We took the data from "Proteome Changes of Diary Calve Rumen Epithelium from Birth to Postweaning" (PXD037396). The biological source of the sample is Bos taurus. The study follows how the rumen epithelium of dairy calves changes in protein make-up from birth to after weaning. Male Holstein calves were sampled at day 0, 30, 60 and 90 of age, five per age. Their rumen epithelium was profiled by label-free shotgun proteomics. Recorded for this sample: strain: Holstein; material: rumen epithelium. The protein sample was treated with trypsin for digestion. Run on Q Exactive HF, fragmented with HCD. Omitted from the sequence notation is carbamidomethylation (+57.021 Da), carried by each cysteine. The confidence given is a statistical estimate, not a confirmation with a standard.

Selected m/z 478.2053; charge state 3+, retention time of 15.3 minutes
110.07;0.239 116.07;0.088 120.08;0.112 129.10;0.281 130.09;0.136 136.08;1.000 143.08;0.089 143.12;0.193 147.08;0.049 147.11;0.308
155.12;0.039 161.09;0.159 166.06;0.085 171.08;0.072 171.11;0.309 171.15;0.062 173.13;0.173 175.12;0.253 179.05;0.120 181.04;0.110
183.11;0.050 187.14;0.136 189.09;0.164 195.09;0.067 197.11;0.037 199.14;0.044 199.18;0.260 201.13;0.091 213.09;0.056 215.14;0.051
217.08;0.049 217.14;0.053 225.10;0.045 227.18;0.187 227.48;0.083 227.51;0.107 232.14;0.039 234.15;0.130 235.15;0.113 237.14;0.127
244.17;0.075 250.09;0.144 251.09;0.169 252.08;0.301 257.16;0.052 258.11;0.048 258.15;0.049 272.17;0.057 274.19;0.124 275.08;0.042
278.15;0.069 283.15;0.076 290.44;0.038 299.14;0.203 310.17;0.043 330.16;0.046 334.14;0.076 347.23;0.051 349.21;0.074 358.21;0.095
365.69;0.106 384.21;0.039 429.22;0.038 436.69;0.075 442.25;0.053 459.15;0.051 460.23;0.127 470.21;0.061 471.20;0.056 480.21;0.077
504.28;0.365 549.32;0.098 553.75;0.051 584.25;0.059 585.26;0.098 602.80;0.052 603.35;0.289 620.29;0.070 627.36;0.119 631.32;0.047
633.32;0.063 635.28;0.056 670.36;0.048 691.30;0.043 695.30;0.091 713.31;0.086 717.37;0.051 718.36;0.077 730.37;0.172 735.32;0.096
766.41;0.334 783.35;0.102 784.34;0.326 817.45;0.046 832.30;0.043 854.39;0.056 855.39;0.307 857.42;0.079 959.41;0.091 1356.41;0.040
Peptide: YYFSHDTDEQK - 0.99
Mods: none
Bond coverage: 7 of 10
Protein: Ubiquitin-like modifier-activating enzyme 6 (UBA6, A4FV03)
Residues: 1045-1055
Order not fixed by the main ion series: T7-Q10
Peak assignments: [(110.07, "Imm-H"), (120.08, "Imm-F"), (129.10, "y1-H2O"), (130.09, "y1-NH3"), (136.08, "Imm-Y"), (147.11, "y1"), (257.16, "y2-H2O"), (258.15, "y2-NH3"), (299.14, "a2"), (436.69, "y7++"), (471.20, "y8-H2O++"), (480.21, "y8++"), (553.75, "y9++"), (620.29, "y5"), (635.28, "y10++"), (735.32, "y6"), (959.41, "y8")]